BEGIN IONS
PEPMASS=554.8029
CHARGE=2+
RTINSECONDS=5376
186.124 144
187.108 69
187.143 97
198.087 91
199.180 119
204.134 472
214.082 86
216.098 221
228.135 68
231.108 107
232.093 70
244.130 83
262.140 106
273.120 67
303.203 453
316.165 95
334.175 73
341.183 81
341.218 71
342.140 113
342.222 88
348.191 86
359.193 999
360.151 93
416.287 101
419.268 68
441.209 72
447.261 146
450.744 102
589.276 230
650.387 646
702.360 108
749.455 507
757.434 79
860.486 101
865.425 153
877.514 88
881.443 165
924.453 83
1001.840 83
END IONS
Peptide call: SGSQVSFIVGK - 99%
Share of listed intensity explained: 58% | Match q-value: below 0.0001
Interpreted peaks:
| m/z | ion |
|---|---|
| 186.124 | y2-H2O+ |
| 187.108 | y2-NH3+ |
| 198.087 | internal SQ-H2O |
| 204.134 | y2+ |
| 214.082 | b3-H2O+ |
| 216.098 | internal SQ |
| 228.135 | internal QV |
| 232.093 | b3+ |
| 273.120 | internal GSQ |
| 303.203 | y3+ |
| 316.165 | internal VSF-H2O |
| 334.175 | internal VSF |
| 342.140 | b4-H2O+ |
| 348.191 | internal SFI |
| 360.151 | b4+ |
| 416.287 | y4+ |
| 441.209 | b5-H2O+ |
| 447.261 | internal VSFI |
| 650.387 | y6+ |
| 749.455 | y7+ |
| 860.486 | y8-NH3+ |
| 877.514 | y8+ |
Likely co-fragmented peptide: SGVYLGPEMR, charge 2, m/z 554.78; its peaks: b3+ 244.130, y5+ 589.276, y6+ 702.360, y7+ 865.425

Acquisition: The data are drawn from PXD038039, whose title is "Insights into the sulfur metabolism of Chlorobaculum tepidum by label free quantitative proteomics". The sample comes from Chlorobaculum tepidum TLS. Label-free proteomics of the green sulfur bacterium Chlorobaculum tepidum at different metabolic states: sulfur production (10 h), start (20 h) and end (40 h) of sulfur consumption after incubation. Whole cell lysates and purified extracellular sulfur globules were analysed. Experimental condition: material: whole cell lysate; time: 40 hours post incubation. Proteolysis was carried out with trypsin. Fragmentation: HCD.